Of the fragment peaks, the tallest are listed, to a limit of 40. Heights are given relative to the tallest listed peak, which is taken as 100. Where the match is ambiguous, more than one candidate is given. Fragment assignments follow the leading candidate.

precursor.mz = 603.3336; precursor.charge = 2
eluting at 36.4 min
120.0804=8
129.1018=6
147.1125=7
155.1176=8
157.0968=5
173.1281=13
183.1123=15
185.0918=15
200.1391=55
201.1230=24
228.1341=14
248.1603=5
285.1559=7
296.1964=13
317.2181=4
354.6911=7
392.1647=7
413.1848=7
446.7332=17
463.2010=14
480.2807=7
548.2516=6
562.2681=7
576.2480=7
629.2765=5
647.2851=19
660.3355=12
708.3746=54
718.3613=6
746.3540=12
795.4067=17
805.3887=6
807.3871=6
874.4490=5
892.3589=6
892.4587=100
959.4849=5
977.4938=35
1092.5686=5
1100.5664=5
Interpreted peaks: {"y_1": 147.1125, "y_3": 317.2181, "y_4": 480.2807, "y_6": 708.3746, "y_6 2+": 354.6911, "y_7": 795.4067, "y_8": 892.4587, "y_8 2+": 446.7332, "y_10": 1092.5686, "b_2": 201.1230, "y_1-H2O": 129.1018, "y_8-H2O": 874.4490, "b_2-H2O": 183.1123, "b_3-H2O": 296.1964, "a_2": 173.1281, "PS-CO internal": 157.0968, "PS internal": 185.0918, "PMY internal": 392.1647, "PSPM internal": 413.1848, "PMYA internal": 463.2010, "PMYAV internal": 562.2681, "PSPMY internal": 576.2480, "PSPMYA internal": 647.2851}
ID: ISIPSPMYAVK
P(correct): 99%
Mods: none | Chemical formula: C56H92N12O15S | Theoretical neutral mass: 1204.6526 Da | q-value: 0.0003 | Taxon: Flavobacterium johnsoniae | Precursor neutral mass: 1204.653 Da | Residues the ladder does not order: P6-M7, A9-V10

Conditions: Origin (species): Flavobacterium johnsoniae UW101. Sample conditions: strain: UW101; extract: SDS-PAGE gel bands, trypsin digest. Enzyme: trypsin. What were the spectra measured on? Orbitrap Fusion Lumos.